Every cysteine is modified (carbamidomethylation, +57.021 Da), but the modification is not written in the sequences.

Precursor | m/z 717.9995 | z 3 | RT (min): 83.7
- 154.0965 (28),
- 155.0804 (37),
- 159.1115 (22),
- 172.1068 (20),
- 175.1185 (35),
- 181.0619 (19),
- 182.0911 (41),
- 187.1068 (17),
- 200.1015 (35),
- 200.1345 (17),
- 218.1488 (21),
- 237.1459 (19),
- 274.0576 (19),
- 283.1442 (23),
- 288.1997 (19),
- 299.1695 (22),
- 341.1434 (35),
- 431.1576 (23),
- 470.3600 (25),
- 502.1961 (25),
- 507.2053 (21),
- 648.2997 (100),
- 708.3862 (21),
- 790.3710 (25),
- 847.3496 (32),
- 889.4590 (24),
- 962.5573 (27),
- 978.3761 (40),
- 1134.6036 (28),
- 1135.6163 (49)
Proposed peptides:
1. YLDDPDQMVVSVAAPMSDAK (very likely, 90%)
Modifications: none | Elemental formula: C92H146N22O33S2 | Error: -4.5 ppm | Explained intensity: 37% | Backbone bonds with an ion: 6 of 19 | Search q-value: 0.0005 | Species: Nitrospira moscoviensis | Measured neutral mass: 2150.977 Da | Stretches of unproven order: Y1-D4, P5-Q7, V9-V12, P15-D18, A19-K20
Peak assignments: 218.1488: y2, 341.1434: int. PDQ, 431.1576: int. PMSD, 502.1961: int. PMSDA, 507.2053: b4, 648.2997: y6, 790.3710: y8, 847.3496: b7, 978.3761: b8

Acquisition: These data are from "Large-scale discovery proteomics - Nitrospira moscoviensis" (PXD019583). The sample analysed here came from Nitrospira moscoviensis. Experimental condition: run type: fraction series; strain: M-1; genome: NZ_CP011801.1; material: cells; medium: NOB mineral salts medium with nitrite; setting: membrane bioreactor, steady state; extract: soluble protein fraction, high pH reversed-phase fractionated; fraction: high pH fraction 4. Peptides were produced with trypsin as the protease. Tandem mass spectra were obtained on Q Exactive.